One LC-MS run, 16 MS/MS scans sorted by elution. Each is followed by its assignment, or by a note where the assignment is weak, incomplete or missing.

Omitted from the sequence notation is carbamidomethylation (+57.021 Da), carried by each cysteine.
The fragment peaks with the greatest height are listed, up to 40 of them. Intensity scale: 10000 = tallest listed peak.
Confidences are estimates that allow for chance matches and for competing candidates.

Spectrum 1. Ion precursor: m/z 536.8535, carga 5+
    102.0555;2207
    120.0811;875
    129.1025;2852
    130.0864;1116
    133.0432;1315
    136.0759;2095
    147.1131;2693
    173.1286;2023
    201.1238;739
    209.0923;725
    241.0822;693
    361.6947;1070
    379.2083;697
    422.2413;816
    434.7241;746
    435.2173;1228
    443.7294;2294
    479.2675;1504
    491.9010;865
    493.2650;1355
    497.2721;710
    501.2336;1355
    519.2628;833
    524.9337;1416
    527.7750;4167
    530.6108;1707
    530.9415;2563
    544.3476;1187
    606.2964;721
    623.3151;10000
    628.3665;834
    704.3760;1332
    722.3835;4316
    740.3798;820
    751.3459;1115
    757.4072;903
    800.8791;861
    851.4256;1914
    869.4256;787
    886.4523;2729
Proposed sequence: LRDHHRHPECYVCTDCGINLK (probable)
PTMs: only the fixed ones
Share of listed intensity explained: 27%
Organism: Mus musculus
Peak annotations: [(147.1131, "y1 +K"), (544.3476, "y5"), (704.3760, "y6 +C"), (751.3459, "b11 2+"), (501.2336, "b11 3+"), (800.8791, "b12 2+ +V"), (129.1025, "y1-H2O"), (130.0864, "y1-NH3"), (102.0555, "immonium E"), (133.0432, "immonium C(cam)"), (136.0759, "immonium Y")]
Probable second peptide in the scan: KKELEEEVSNFQK (3+, m/z 536.61): y3 422.2413, y5 623.3151, b5 628.3665, y6 722.3835, b6 757.4072, y7 851.4256, b7 886.4523

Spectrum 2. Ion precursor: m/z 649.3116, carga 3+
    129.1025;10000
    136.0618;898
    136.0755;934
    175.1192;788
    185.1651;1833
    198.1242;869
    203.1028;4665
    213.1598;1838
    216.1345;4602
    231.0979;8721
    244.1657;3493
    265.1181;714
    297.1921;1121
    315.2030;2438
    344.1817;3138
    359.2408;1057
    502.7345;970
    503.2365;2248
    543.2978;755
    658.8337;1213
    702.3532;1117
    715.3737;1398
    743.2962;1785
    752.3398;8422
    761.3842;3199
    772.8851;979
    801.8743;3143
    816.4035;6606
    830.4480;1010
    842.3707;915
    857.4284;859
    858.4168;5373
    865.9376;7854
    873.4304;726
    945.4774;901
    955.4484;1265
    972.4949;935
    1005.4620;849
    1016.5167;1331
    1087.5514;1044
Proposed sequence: TEIVPDRDGSDPYQEPK (probable)
PTMs: none
Share of listed intensity explained: 54%
Peak annotations: [(244.1657, "y2 +PK"), (761.3842, "y6"), (752.3398, "y13 2+"), (801.8743, "y14 2+ +V"), (858.4168, "y15 2+ +I"), (231.0979, "b2 +TE"), (344.1817, "b3 +I"), (129.1025, "y1-H2O"), (203.1028, "a2"), (185.1651, "internal IV-CO"), (213.1598, "internal IV"), (136.0755, "immonium Y")]

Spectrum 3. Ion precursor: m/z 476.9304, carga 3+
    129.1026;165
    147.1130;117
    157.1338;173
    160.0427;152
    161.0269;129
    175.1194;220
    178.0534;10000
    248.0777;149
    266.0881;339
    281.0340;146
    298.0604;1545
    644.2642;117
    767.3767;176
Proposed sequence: TNAQTGLPEVTIGK (uncertain)
Peak annotations: [(147.1130, "y1 +K"), (129.1026, "y1-H2O")]

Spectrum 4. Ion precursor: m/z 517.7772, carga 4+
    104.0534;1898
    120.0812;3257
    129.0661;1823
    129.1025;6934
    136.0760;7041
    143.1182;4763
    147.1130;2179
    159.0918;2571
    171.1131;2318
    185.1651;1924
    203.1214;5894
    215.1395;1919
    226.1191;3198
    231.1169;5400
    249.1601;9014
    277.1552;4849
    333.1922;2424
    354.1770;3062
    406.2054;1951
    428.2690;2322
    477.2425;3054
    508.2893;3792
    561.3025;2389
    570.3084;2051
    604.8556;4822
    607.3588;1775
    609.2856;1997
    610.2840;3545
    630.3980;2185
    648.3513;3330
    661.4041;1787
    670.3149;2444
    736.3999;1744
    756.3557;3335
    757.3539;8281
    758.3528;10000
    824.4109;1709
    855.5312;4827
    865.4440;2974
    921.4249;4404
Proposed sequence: SKLDHANKENSDVIALWK (uncertain)
Peak annotations: [(147.1130, "y1 +K"), (333.1922, "y2 +W"), (630.3980, "y5 +IAL"), (670.3149, "b12 2+"), (129.1025, "y1-H2O"), (428.2690, "y3-H2O"), (159.0918, "immonium W")]

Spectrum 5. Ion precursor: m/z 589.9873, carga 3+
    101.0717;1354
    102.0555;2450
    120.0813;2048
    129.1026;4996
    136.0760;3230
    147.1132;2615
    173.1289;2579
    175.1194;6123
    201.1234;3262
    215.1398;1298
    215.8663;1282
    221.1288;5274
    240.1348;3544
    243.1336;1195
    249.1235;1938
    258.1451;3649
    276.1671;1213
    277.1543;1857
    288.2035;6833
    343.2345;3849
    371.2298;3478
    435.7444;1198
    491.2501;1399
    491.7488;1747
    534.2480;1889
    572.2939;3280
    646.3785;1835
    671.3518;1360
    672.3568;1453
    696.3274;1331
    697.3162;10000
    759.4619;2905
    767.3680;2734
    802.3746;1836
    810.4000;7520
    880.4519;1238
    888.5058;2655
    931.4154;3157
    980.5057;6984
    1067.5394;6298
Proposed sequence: (pyro)-QKQQEAALELEELKK (secure)
PTMs: cyclisation to pyroglutamate on the N-terminus
Share of listed intensity explained: 25%
Organism: Mus musculus
Peak annotations: [(147.1132, "y1 +K"), (646.3785, "y5"), (759.4619, "y6 +L"), (888.5058, "y7 +E"), (240.1348, "b2 +(pyro)-QK"), (696.3274, "b6"), (767.3680, "b7 +A"), (880.4519, "b8 +L"), (129.1026, "y1-H2O"), (371.2298, "y6-H2O 2+"), (101.0717, "immonium Q"), (102.0555, "immonium E")]
Probable second peptide in the scan: ISGLIYEETR (2+, m/z 590.81): y1 175.1194, b2 201.1234, b3 258.1451, y2 276.1671, y5 697.3162, y6 810.4000, y8 980.5057, y9 1067.5394

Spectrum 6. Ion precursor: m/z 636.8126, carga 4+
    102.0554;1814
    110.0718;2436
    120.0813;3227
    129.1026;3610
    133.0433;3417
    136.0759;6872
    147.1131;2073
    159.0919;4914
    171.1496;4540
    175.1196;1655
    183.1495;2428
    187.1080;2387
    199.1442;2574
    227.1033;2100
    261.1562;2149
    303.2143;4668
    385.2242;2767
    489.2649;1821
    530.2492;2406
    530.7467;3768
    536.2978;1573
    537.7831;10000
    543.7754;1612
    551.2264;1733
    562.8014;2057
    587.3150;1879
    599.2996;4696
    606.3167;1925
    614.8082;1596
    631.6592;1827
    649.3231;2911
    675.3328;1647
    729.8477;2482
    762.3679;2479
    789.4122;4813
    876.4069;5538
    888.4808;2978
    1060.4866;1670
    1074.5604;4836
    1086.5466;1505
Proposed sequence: VKAHIMPAEFSSCPLNSDEAVNK (probable)
PTMs: only the fixed ones
Share of listed intensity explained: 33%
Peak annotations: [(147.1131, "y1 +K"), (261.1562, "y2 +N"), (675.3328, "y6"), (762.3679, "y7 +S"), (876.4069, "y8 +N"), (1086.5466, "y10 +PL"), (543.7754, "y10 2+"), (489.2649, "b9 2+"), (562.8014, "b10 2+ +F"), (606.3167, "b11 2+ +S"), (729.8477, "b13 2+ +SC"), (129.1026, "y1-H2O"), (102.0554, "immonium E"), (110.0718, "immonium H"), (120.0813, "immonium F"), (133.0433, "immonium C(cam)")]
Probable second peptide in the scan: VVWVEEIDKR (2+, m/z 636.85): y1 175.1196, b2 199.1442, y2 303.2143, b3 385.2242, y6 789.4122, y7 888.4808, y8 1074.5604

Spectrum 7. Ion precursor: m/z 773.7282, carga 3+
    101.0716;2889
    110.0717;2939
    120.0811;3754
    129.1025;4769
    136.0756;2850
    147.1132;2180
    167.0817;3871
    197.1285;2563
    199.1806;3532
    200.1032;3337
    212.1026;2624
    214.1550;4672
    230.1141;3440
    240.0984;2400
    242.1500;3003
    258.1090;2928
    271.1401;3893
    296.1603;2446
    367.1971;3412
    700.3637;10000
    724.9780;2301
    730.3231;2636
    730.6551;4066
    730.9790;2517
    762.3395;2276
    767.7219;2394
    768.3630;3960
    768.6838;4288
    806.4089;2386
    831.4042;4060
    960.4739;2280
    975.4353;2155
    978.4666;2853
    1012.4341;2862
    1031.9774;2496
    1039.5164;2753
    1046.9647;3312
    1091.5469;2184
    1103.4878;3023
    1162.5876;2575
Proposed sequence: QLAAYITDKVDAAQMPQEAQK (uncertain)
Peak annotations: [(147.1132, "y1 +K"), (700.3637, "y6"), (831.4042, "y7 +M"), (1039.5164, "y19 2+"), (242.1500, "b2 +QL"), (129.1025, "y1-H2O"), (296.1603, "b3-NH3"), (367.1971, "b4-NH3"), (101.0716, "a1"), (214.1550, "a2"), (767.7219, "parent-H2O 3+"), (258.1090, "internal DAA"), (271.1401, "internal AAQ"), (136.0756, "immonium Y")]

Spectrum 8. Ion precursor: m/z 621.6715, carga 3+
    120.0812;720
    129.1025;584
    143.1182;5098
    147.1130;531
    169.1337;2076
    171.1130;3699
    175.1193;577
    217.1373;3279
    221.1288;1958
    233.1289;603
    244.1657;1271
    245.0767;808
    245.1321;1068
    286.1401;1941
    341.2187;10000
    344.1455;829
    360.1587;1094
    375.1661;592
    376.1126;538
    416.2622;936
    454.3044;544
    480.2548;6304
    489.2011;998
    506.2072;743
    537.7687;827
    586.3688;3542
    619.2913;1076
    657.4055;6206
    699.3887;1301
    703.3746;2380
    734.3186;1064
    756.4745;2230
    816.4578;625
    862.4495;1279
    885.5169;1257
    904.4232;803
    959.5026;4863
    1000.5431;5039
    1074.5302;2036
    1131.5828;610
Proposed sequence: TFNVNTGSLLLPSDTKR (uncertain)
Peak annotations: [(175.1193, "y1 +R"), (703.3746, "y6"), (816.4578, "y7 +L"), (221.1288, "a2"), (120.0812, "immonium F")]

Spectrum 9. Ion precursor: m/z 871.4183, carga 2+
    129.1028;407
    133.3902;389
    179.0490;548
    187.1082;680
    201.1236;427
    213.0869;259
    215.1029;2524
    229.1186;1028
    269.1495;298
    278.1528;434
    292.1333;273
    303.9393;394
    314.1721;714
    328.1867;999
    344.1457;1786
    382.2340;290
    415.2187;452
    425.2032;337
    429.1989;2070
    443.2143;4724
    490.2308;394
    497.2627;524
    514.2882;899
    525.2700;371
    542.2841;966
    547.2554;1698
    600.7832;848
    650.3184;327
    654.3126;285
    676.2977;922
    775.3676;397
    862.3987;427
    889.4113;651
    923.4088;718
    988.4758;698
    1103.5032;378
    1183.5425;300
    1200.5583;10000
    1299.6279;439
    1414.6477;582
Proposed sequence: VDIDVPDVNVEGPDMK (secure)
PTMs: none
Share of listed intensity explained: 84%
Organism: Mus musculus
Peak annotations: [(278.1528, "y2 +MK"), (490.2308, "y4 +PD"), (547.2554, "y5 +G"), (676.2977, "y6 +E"), (775.3676, "y7 +V"), (889.4113, "y8 +N"), (988.4758, "y9 +V"), (1103.5032, "y10 +D"), (1200.5583, "y11 +P"), (600.7832, "y11 2+"), (1299.6279, "y12 +V"), (650.3184, "y12 2+"), (1414.6477, "y13 +D"), (215.1029, "b2 +VD"), (328.1867, "b3 +I"), (443.2143, "b4 +D"), (542.2841, "b5 +V"), (129.1028, "y1-H2O"), (1183.5425, "y11-NH3"), (425.2032, "b4-H2O"), (187.1082, "a2"), (415.2187, "a4"), (514.2882, "a5"), (201.1236, "internal DI-CO"), (213.0869, "internal PD"), (229.1186, "internal DI"), (344.1457, "internal DID"), (525.2700, "internal PDVNV"), (654.3126, "internal PDVNVE")]

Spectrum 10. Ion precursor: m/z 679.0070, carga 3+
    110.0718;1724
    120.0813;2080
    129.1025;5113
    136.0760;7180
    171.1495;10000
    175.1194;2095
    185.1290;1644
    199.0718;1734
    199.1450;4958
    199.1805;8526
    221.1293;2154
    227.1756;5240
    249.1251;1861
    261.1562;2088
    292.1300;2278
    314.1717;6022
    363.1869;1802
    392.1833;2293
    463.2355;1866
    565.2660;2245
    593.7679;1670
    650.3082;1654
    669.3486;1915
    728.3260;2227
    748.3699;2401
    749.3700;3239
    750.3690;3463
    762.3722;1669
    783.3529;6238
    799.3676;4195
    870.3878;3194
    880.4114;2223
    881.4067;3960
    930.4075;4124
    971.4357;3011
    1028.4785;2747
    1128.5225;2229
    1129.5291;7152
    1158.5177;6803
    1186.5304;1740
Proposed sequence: QDRFAGLHFFNPVPMMK (uncertain)
Peak annotations: [(463.2355, "b8 2+"), (129.1025, "y1-H2O"), (110.0718, "immonium H"), (120.0813, "immonium F")]
Probable second peptide in the scan: VVDLMAYMASKE (2+, m/z 678.83): b2 199.1450, b3 314.1717, y3 363.1869, y5 565.2660, y6 728.3260, y7 799.3676, y8 930.4075, y10 1158.5177

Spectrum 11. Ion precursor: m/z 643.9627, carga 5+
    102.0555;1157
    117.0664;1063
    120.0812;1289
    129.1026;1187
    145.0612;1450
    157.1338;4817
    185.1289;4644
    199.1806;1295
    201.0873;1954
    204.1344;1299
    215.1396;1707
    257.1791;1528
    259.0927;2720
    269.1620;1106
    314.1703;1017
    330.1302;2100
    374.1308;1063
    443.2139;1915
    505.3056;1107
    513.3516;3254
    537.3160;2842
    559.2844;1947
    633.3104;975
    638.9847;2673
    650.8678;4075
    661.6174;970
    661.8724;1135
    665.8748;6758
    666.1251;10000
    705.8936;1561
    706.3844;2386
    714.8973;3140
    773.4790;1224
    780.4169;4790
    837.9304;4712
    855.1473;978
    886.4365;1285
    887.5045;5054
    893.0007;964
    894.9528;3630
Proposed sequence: LAEELPSLTHLNLSGNNLKDISTLEPLKR (probable)
PTMs: none
Share of listed intensity explained: 28%
Organism: Mus musculus
Peak annotations: [(513.3516, "y4"), (257.1791, "y4 2+"), (893.0007, "y16 2+"), (855.1473, "y23 3+"), (887.5045, "y24 3+ +P"), (185.1289, "b2 +LA"), (314.1703, "b3 +E"), (443.2139, "b4 +E"), (157.1338, "a2"), (330.1302, "internal AEE"), (102.0555, "immonium E")]

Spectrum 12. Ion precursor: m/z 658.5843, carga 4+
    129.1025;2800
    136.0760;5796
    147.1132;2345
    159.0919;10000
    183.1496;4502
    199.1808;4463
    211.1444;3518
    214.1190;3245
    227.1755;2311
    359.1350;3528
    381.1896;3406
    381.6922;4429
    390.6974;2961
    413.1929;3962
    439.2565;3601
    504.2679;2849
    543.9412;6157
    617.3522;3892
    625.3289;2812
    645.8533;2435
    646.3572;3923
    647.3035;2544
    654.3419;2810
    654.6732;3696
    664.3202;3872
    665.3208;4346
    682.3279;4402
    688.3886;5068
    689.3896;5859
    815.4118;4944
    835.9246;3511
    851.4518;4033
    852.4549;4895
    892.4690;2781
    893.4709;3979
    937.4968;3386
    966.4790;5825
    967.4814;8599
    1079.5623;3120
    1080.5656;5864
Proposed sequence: DGWVNVSPFDHPLIWEGHASLVR (uncertain)
Peak annotations: [(689.3896, "y12 2+"), (937.4968, "y16 2+"), (625.3289, "y16 3+"), (654.3419, "y17 3+ +S"), (359.1350, "b3 +DGW"), (851.4518, "y8-NH3"), (159.0919, "immonium W"), (654.6732, "y17 3+ M+1")]
Probable second peptide in the scan: QHFPATPLLDYALEVEK (3+, m/z 657.68): y1 147.1132, b3 413.1929, y4 504.2679, y5 617.3522, y6 688.3886, b8 892.4690, y8 966.4790, y9 1079.5623

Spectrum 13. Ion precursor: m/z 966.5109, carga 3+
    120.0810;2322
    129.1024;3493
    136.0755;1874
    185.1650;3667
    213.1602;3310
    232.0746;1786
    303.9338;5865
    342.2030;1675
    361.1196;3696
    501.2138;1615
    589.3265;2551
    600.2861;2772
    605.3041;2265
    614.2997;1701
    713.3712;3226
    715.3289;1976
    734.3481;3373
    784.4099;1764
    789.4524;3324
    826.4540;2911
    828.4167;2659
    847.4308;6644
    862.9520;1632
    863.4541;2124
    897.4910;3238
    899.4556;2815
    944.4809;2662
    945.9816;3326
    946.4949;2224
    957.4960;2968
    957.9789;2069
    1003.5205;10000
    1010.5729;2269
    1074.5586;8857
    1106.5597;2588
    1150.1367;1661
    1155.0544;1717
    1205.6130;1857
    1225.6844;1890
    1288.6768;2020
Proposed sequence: VLEEELLALKSPSAEDVAGVLESYHAK (secure)
PTMs: none
Share of listed intensity explained: 58%
Organism: Mus musculus
Peak annotations: [(605.3041, "y5"), (734.3481, "y6 +E"), (847.4308, "y7 +L"), (946.4949, "y8 +V"), (1003.5205, "y9 +G"), (1074.5586, "y10 +A"), (944.4809, "y18 2+"), (213.1602, "b2 +VL"), (342.2030, "b3 +E"), (600.2861, "b5 +EE"), (713.3712, "b6 +L"), (826.4540, "b7 +L"), (897.4910, "b8 +A"), (1010.5729, "b9 +L"), (862.9520, "b16 2+"), (129.1024, "y1-H2O"), (1205.6130, "y23-NH3 2+"), (185.1650, "a2"), (136.0755, "immonium Y"), (863.4541, "b16 2+ M+1")]

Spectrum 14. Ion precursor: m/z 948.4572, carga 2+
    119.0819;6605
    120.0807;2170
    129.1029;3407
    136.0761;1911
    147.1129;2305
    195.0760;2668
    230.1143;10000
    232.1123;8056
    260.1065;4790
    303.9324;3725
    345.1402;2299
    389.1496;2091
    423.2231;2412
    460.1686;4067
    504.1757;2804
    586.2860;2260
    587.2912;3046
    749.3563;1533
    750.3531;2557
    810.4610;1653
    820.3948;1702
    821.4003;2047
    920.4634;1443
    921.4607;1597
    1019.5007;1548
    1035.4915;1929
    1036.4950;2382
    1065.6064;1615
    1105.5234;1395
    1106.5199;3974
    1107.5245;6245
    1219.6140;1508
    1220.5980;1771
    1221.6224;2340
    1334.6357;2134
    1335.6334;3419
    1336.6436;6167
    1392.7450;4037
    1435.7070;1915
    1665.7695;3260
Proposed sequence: CVEDPETGLYMLEIVK (probable)
PTMs: only the fixed ones
Share of listed intensity explained: 25%
Organism: Mus musculus
Peak annotations: [(147.1129, "y1 +K"), (1065.6064, "y9"), (1392.7450, "y12 +PET"), (260.1065, "b2 +CV"), (389.1496, "b3 +E"), (504.1757, "b4 +D"), (129.1029, "y1-H2O"), (232.1123, "a2"), (136.0761, "immonium Y")]

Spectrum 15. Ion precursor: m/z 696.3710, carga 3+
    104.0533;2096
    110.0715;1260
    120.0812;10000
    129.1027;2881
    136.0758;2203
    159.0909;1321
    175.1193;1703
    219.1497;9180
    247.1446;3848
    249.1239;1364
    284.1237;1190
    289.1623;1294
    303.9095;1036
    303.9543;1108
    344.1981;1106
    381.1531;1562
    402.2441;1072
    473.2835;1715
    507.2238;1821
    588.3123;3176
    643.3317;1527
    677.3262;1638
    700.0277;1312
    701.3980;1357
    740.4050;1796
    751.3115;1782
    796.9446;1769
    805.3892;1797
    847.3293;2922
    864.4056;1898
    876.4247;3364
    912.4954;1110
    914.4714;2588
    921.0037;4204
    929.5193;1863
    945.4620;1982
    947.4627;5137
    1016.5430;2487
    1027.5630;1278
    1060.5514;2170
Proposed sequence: EKMVGGIAQIIAAQEEMLR (probable)
PTMs: none
Share of listed intensity explained: 23%
Organism: Mus musculus
Peak annotations: [(175.1193, "y1 +R"), (677.3262, "y5"), (805.3892, "y6 +Q"), (876.4247, "y7 +A"), (947.4627, "y8 +A"), (1060.5514, "y9 +I"), (914.4714, "b9"), (1027.5630, "b10 +I"), (104.0533, "immonium M")]
Probable second peptide in the scan: DHQPCIIFMDEIDAIGGR (3+, m/z 696.33): y3 289.1623, b3 381.1531, y4 402.2441, y5 473.2835, y6 588.3123, y7 701.3980, b7 864.4056, y9 945.4620

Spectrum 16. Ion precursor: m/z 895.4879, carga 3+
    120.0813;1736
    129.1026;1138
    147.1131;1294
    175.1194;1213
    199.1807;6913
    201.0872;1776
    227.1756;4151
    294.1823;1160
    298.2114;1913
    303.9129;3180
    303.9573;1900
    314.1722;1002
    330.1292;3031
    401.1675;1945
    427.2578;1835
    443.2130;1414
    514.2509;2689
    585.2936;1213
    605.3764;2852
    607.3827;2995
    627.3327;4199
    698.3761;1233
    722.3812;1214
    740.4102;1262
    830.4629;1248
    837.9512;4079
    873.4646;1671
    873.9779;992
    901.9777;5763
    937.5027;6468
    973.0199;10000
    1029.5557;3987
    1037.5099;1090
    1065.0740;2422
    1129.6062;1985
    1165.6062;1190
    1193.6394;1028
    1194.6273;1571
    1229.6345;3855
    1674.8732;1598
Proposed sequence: IIAEEAIAAGAPVEALKDSLGEELFK (secure)
PTMs: none
Share of listed intensity explained: 78%
Organism: Mus musculus
Peak annotations: [(147.1131, "y1 +K"), (294.1823, "y2 +F"), (722.3812, "y6"), (1037.5099, "y9 +DSL"), (1165.6062, "y10 +K"), (1674.8732, "y15"), (837.9512, "y15 2+"), (873.4646, "y16 2+ +A"), (901.9777, "y17 2+ +G"), (937.5027, "y18 2+ +A"), (973.0199, "y19 2+ +A"), (1029.5557, "y20 2+ +I"), (1065.0740, "y21 2+ +A"), (1129.6062, "y22 2+ +E"), (1229.6345, "y24 2+ +AE"), (227.1756, "b2 +II"), (298.2114, "b3 +A"), (427.2578, "b4 +E"), (627.3327, "b6 +EA"), (740.4102, "b7 +I"), (129.1026, "y1-H2O"), (199.1807, "a2"), (201.0872, "internal AE"), (314.1722, "internal IAE"), (330.1292, "internal AEE"), (401.1675, "internal AEEA"), (443.2130, "internal IAEE"), (120.0813, "immonium F")]

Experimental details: The sample analysed here came from Mus musculus. Conditions of this sample: genotype: wild type; health: healthy. Proteolysis was carried out with trypsin. Instrument = Q Exactive HF-X; fragmentation = HCD.